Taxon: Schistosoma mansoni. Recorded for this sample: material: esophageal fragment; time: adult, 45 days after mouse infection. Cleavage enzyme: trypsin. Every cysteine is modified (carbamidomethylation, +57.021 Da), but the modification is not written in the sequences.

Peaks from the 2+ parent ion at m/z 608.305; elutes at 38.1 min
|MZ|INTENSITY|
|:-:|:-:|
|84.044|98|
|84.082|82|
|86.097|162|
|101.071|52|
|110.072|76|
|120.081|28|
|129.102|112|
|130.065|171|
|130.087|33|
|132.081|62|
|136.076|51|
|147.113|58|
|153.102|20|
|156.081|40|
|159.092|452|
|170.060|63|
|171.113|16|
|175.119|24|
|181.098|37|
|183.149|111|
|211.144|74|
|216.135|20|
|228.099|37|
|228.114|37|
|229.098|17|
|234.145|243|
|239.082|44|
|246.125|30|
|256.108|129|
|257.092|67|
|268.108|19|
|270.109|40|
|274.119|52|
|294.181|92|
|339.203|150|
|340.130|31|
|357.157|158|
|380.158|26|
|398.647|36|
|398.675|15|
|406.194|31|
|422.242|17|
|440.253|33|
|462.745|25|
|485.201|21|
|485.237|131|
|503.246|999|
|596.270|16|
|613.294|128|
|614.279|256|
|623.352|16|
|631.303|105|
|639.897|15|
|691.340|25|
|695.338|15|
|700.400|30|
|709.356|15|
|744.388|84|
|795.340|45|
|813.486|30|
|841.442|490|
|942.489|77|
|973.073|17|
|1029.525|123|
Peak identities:
y1 147.113
y2 234.145
y4 406.194
y5 503.246
y6 631.303
y7 744.388
y8 841.442
y9 942.489
y10 1029.525
b2 274.119
y1-H2O 129.102
y1-NH3 130.087
y2-H2O 216.135
y5-H2O 485.237
y6-H2O 613.294
y6-NH3 614.279
y9-H2O++ 462.745
b2-H2O 256.108
b3-H2O 357.157
a2 246.125
internal-PI-CO 183.149
internal-PI 211.144
internal-PGD 270.109
internal-PIQ 339.203
internal-TPIQ 440.253
immonium Q-NH3 84.044
immonium K-NH3 84.082
immonium L/I 86.097
immonium Q 101.071
immonium W 159.092
Rank 1: WSTPIQPGDSK
Reliability: 0.99
Other contenders: none
Mods: none | Molecular formula: C54H82N14O18 | Share of listed intensity explained: 78% | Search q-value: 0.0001 | Species: Schistosoma mansoni | Observed mass: 1214.595 Da | Residues the ladder does not order: G8-D9